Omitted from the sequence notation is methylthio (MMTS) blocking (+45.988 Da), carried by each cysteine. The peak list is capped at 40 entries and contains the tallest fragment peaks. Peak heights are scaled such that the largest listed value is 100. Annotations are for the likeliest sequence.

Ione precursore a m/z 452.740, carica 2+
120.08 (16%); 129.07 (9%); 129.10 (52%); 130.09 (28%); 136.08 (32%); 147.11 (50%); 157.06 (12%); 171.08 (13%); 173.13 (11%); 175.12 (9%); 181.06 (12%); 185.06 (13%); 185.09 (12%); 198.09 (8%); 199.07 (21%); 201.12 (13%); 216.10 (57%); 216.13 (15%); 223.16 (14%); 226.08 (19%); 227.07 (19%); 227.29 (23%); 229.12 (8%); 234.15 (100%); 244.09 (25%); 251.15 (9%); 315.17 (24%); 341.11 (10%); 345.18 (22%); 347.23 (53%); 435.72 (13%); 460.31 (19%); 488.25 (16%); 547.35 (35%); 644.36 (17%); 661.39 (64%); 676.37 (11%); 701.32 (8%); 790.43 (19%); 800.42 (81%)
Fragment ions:
- 147.11: y1
- 234.15: y2
- 347.23: y3
- 460.31: y4
- 547.35: y5
- 661.39: y6
- 790.43: y7
- 244.09: b2
- 129.10: y1-H2O
- 130.09: y1-NH3
- 216.13: y2-H2O
- 644.36: y6-NH3
- 226.08: b2-H2O
- 227.07: b2-NH3
- 341.11: b3-NH3
- 216.10: a2
- 173.13: int. SL-CO
- 201.12: int. SL
- 315.17: int. NSL
Putative IDs: {"NENSLLSK": "99%"}
Explained intensity: 64%
Backbone bonds with an ion: 7 of 7
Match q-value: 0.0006
Precursor neutral mass: 903.465 Da

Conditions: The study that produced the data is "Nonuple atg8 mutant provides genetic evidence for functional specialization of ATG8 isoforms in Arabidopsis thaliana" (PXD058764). Sample species: Arabidopsis thaliana. Sample details: strain: Col-0; material: seedlings, 7-day-old; extract: streptavidin pull-down of biotinylated proteins, on-bead trypsin digest. Digestion was done with trypsin. The mass spectrometer used was Orbitrap Exploris 480, with HCD as the fragmentation method.